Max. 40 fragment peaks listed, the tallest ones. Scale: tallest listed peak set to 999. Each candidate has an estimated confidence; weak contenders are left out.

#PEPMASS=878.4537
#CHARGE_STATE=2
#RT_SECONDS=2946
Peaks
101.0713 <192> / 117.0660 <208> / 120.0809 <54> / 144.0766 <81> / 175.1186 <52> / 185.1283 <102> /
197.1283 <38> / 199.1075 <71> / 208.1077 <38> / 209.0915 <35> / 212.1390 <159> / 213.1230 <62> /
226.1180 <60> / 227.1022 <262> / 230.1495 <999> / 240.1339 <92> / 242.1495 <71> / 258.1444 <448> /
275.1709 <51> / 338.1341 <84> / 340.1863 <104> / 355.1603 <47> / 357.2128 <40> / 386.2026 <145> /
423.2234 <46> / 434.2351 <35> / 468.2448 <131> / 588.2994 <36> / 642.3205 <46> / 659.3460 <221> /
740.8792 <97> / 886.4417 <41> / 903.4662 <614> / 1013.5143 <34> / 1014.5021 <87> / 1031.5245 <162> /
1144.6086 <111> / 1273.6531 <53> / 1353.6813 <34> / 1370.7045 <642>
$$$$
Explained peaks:
175.1186  y1 +R
434.2351  y4 +TAS
659.3460  y6 +PQ
903.4662  y8 +PF
1031.5245  y9 +Q
1144.6086  y10 +I
1273.6531  y11 +E
1370.7045  y12 +P
258.1444  b2 +(cam)-SL
386.2026  b3 +Q
642.3205  y6-NH3
886.4417  y8-NH3
1013.5143  y9-H2O
1014.5021  y9-NH3
1353.6813  y12-NH3
740.8792  y13-H2O 2+
240.1339  b2-H2O
117.0660  a1
230.1495  a2
199.1075  PE-CO internal
209.0915  PE-H2O internal
226.1180  QP internal
227.1022  PE internal
242.1495  LQ internal
340.1863  PEI internal
355.1603  QPE internal
468.2448  LQPE internal
101.0713  imm. Q
120.0809  imm. F
Possible identities:
1. (cam)-SLQPEIQPFPQTASR (0.70)

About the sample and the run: The sample was taken from Mus musculus. The study used heparin affinity proteomics to identify heparin-binding proteins in pancreas and plasma of normal mice and mice with caerulein-induced acute pancreatitis. This dataset covers the heparin-bound fraction of plasma from normal mice and mice with acute pancreatitis. Experimental condition: strain: CD1; material: plasma; extract: heparin-bound fraction; health: normal pancreas. Digestion enzyme: trypsin. Instrument for these spectra: Q Exactive.